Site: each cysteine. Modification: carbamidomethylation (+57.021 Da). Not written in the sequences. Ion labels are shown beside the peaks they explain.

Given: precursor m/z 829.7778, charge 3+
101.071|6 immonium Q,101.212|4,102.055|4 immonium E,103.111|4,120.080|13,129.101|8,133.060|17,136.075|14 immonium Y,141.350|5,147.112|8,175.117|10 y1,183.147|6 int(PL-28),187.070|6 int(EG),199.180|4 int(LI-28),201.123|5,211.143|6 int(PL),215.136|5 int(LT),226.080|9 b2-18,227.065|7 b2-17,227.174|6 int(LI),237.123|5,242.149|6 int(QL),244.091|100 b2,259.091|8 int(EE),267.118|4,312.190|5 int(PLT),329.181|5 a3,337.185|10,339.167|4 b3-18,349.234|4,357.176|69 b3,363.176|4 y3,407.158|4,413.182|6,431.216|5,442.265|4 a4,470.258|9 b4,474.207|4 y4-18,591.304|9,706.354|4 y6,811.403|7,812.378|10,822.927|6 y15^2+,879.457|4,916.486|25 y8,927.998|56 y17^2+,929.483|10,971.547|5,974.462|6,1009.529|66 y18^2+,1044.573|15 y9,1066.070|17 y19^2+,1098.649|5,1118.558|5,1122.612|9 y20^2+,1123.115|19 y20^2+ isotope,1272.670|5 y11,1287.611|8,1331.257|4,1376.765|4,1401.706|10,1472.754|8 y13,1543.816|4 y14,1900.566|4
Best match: DQLIYPLTAAEEVKPLTIEGMR - 0.99
Modifications: none | Share of listed intensity explained: 73% | Backbone bonds with an ion: 13 of 21 | Neutral mass: 2486.312 Da | Stretches of unproven order: D1-Q2, P6-L7, A10-E11, E12-V13, P15-L16, T17-E19, G20-M21

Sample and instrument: Organism of origin: Marchantia polymorpha. Proteolysis: trypsin. Fragment spectra were generated by HCD and measured on Q Exactive Plus.